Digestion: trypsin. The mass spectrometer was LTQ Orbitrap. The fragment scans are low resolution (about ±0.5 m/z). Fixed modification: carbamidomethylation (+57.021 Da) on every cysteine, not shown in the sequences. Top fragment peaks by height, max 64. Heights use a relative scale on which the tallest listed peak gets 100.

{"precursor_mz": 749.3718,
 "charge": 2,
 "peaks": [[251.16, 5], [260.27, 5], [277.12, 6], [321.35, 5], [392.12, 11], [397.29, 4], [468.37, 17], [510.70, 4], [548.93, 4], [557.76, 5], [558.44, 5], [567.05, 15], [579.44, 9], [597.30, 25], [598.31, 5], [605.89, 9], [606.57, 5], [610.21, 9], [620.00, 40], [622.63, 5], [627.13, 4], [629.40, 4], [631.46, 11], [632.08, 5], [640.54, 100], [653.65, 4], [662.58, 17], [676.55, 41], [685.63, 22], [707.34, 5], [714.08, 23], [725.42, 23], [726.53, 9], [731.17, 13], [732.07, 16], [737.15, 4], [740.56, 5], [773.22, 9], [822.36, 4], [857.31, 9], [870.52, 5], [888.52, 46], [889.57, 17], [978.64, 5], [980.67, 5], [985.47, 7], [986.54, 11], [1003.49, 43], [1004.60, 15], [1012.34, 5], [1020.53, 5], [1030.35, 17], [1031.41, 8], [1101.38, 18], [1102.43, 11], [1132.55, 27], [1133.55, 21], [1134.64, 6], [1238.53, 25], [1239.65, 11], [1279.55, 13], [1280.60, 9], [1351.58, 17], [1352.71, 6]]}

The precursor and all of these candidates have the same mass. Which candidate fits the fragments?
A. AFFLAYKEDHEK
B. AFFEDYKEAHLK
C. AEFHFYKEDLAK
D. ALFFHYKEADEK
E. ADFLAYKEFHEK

Best fit: B
Matched b and y ion counts: 8 for A, 20 for B, 6 for C, 4 for D and 4 for E.

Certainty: almost certain
Fragment annotation: 640.54 = y10++ | 888.52 = y7 | 1003.49 = y8 | 676.55 = b11++ | 620.00 = b10++ | 1132.55 = y9 | 1238.53 = b10 | 597.30 = y5 | 725.42 = y6 | 714.08 = y11++ | 1133.55 = y9 M+1 | 1101.38 = b9 | 468.37 = y4 | 889.57 = y7 M+1 | 1030.35 = b8 | 1351.58 = b11 | 1004.60 = y8 M+1 | 567.05 = y9++ | 1279.55 = y10 | 631.46 = y10-H2O++ | 1102.43 = b9 M+1 | 1239.65 = b10 M+1 | 986.54 = y8-NH3 | 1280.60 = y10 M+1 | 726.53 = y6 M+1 | 610.21 = b5 | 773.22 = b6 | 1031.41 = b8 M+1 | 985.47 = y8-H2O | 1352.71 = b11 M+1 | 1012.34 = b8-H2O | 740.56 = parent-H2O++ | 260.27 = y2 | 557.76 = y9-H2O++ | 707.34 = y6-H2O | 598.31 = y5 M+1 | 870.52 = y7-H2O | 397.29 = y3